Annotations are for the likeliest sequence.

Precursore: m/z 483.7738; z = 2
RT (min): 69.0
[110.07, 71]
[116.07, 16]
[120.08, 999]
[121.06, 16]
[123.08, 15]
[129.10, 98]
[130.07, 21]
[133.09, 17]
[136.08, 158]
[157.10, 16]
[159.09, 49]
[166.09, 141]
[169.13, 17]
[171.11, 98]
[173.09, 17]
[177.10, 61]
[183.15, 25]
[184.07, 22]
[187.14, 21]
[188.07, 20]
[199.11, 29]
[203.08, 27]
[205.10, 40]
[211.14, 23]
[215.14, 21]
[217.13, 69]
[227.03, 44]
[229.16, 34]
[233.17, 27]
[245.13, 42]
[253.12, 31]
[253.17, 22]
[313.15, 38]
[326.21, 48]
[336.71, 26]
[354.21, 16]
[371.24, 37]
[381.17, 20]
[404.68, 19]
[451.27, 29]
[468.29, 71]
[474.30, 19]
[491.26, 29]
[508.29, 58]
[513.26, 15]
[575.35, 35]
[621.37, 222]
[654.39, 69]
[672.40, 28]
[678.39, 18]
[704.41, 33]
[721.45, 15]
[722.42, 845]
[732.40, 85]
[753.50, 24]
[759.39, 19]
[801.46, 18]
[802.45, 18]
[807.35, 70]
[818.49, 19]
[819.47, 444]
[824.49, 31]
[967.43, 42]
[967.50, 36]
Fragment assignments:
166.09  y1
253.12  y2
508.29  y4
621.37  y5
722.42  y6
819.47  y7
245.13  b2
801.46  b7
491.26  y4-NH3
704.41  y6-H2O
802.45  y7-NH3
217.13  a2
171.11  internal PT-CO
187.14  internal TI-CO
199.11  internal PT
215.14  internal TI
371.24  internal TIR
468.29  internal PTIR
654.39  internal PTIRVS
120.08  imm F
Candidates:
#1 FPTIRVSF (0.99)
PTMs: none
Chemical formula: C47H71N11O11
Precursor error: -0.4 ppm
Matched intensity: 69%
Organism: Homo sapiens

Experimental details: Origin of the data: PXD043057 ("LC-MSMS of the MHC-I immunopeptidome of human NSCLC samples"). Sample source (organism): Homo sapiens. Sample conditions: material: lung tumor tissue; clinical group: non-small cell lung carcinoma; extract: MHC class I immunoprecipitation (W6/32), eluted peptides. These peptides were analyzed without prior protease digestion. Run on orbitrap.